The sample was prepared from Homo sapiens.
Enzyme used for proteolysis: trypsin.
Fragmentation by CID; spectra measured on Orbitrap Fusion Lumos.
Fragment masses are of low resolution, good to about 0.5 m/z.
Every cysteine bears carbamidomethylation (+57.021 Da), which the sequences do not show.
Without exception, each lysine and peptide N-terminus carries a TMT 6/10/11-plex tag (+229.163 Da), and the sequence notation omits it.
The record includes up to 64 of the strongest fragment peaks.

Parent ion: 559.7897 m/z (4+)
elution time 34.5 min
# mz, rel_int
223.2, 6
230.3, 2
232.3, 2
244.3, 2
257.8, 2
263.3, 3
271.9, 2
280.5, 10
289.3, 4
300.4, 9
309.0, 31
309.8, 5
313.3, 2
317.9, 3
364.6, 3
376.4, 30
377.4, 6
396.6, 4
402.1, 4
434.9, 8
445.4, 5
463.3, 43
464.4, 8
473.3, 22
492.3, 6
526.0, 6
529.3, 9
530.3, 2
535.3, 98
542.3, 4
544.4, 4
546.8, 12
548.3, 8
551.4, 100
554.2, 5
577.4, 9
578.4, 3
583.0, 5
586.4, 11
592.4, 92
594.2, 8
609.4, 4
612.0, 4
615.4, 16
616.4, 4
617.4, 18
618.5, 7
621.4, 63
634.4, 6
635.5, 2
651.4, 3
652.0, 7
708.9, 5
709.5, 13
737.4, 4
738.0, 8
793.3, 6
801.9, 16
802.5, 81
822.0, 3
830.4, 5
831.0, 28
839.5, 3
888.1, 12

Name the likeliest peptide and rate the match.
- RRPGLDFDDDGEGNSK, confident

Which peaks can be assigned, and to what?
376.4: y1 | 377.4: y1 13C | 434.9: b9³⁺ | 463.3: y2 | 464.4: y2 13C | 473.3: b10³⁺ | 526.0: y8²⁺ | 535.3: b12³⁺ | 542.3: b2 | 577.4: y3 | 578.4: y3 13C | 592.4: b14³⁺ | 617.4: y4-NH3 | 618.5: y4-NH3 13C | 621.4: b15³⁺ or b3-H2O | 634.4: y4 | 635.5: y4 13C | 651.4: b9²⁺ | 708.9: b10²⁺ | 737.4: b11²⁺ | 801.9: b12²⁺

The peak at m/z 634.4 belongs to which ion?
The ion at m/z 634.4 is y4, corresponding to the last 4 residues (GNSK), charge 1+.

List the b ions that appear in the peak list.
b2, b9, b10, b11, b12 and b14.